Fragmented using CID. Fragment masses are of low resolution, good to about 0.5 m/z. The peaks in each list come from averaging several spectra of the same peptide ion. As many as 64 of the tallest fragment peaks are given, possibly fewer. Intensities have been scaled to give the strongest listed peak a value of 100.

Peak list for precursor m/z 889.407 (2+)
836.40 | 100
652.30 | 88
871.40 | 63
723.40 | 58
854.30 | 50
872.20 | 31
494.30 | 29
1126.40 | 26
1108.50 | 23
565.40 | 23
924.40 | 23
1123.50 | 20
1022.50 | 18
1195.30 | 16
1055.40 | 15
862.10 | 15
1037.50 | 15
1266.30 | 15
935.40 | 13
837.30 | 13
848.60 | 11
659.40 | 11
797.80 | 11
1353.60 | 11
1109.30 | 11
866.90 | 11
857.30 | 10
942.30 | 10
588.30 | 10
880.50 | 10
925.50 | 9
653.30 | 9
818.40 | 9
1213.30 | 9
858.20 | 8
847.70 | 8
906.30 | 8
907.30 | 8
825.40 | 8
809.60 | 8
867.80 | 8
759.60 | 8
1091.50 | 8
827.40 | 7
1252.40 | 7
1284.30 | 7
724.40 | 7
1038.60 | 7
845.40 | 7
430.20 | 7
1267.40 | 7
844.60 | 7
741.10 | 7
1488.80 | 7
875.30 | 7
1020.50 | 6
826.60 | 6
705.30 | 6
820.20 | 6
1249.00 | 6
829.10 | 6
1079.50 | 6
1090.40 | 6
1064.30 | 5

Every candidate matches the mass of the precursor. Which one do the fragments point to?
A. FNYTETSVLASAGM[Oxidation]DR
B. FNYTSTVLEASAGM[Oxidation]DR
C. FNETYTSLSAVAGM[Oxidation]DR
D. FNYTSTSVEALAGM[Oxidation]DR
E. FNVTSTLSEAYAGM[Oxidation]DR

A
Ion types: b and y; matched: 16 for A, 12 for B, 8 for C, 8 for D and 5 for E.

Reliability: 99%
Assignments: 494.30 [y4], 565.40 [y5], 652.30 [y6], 653.30 [y6 isotope], 705.30 [y7-H2O], 723.40 [y7], 724.40 [y7 isotope], 818.40 [y8-H2O], 825.40 [b7-H2O], 836.40 [y8], 837.30 [y8 isotope], 880.50 [p-H2O++], 924.40 [b8-H2O], 925.50 [b8-H2O isotope], 935.40 [y9], 942.30 [b8], 1022.50 [y10], 1037.50 [b9-H2O], 1055.40 [b9], 1108.50 [b10-H2O], 1109.30 [b10-H2O isotope], 1123.50 [y11], 1126.40 [b10], 1252.40 [y12], 1353.60 [y13], 1488.80 [b14]